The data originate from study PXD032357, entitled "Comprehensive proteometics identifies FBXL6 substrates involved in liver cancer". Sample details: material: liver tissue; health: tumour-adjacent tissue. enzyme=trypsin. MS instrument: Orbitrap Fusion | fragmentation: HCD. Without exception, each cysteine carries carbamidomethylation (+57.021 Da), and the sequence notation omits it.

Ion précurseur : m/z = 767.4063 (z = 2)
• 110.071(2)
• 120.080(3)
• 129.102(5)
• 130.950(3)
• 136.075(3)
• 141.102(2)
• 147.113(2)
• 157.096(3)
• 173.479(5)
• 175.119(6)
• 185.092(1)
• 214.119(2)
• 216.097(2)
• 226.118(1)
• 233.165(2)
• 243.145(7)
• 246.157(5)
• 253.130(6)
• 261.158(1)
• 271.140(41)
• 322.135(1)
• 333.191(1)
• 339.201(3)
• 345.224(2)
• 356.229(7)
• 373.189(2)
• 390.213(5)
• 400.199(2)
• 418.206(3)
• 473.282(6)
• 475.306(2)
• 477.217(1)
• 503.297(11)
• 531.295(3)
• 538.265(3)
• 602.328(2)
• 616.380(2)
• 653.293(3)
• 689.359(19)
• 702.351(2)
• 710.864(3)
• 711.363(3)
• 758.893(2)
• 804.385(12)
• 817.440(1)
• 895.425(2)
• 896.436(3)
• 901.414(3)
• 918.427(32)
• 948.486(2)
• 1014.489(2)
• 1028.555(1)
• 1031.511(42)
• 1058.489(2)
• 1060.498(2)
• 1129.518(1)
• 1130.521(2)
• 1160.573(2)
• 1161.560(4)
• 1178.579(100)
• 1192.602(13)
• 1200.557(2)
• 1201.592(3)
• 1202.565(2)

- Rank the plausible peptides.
  LK[GG]FLNDSEQVAR
Confidence: firm, 99%
Not ruled out: none close

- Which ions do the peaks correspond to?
  y10 at 1178.579, y9 at 1031.511, y8 at 918.427, y6 at 689.359, y7 at 804.385, b3 at 503.297, b2 at 356.229, y1 at 175.119, y4 at 473.282, internal K[GG]F at 390.213, y2 at 246.157, y10-NH3 at 1161.560, immonium F at 120.080, y11 2+ 13C at 711.363, b2-NH3 at 339.201, y11 2+ at 710.864, b4 at 616.380, y10-H2O at 1160.573, y3 at 345.224, y5 at 602.328, y11-NH3 2+ at 702.351, a3 at 475.306, y9-NH3 at 1014.489, internal FL-CO at 233.165, precursor-NH3 2+ at 758.893, internal FL at 261.158

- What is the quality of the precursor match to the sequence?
  That is an error of +2.2 ppm, since the calculated m/z is 767.4046.

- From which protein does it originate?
  Transmembrane and ubiquitin-like domain-containing protein 1 (Tmub1, Q9JMG3), residues 106 to 117.